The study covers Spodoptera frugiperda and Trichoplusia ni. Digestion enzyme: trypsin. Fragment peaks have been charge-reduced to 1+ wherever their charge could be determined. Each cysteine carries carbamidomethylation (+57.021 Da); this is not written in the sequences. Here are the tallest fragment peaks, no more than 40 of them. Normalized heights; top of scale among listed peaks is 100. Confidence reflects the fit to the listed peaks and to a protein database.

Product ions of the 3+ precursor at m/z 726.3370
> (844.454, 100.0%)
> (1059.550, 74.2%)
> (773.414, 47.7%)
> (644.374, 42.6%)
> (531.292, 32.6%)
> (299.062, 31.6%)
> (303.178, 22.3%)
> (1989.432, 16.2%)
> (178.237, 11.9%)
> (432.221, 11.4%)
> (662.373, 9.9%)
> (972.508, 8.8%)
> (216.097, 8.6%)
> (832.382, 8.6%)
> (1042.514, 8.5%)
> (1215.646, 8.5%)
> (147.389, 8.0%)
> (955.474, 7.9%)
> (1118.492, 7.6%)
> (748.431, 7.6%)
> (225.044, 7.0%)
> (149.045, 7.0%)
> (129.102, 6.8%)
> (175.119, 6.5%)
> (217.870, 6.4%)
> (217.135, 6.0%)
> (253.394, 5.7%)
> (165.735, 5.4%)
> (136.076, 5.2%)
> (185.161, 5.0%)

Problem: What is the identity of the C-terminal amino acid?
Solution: R (arginine).

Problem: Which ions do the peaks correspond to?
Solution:
175.119  y_1
216.097  internal-SQ
303.178  y_2
432.221  y_3
531.292  y_4
644.374  y_5
773.414  y_6
832.382  y_15++
844.454  y_7
955.474  y_8-NH3
972.508  y_8
1042.514  y_9-NH3
1059.550  y_9
1215.646  y_11

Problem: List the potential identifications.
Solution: ADVNGGMADMGVSQAELVEQR (prob. 99%)

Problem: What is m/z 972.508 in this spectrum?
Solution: The m/z 972.508 peak is y_8, meaning the last 8 residues (QAELVEQR), charge 1+.

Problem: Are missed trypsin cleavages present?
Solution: The peptide contains none.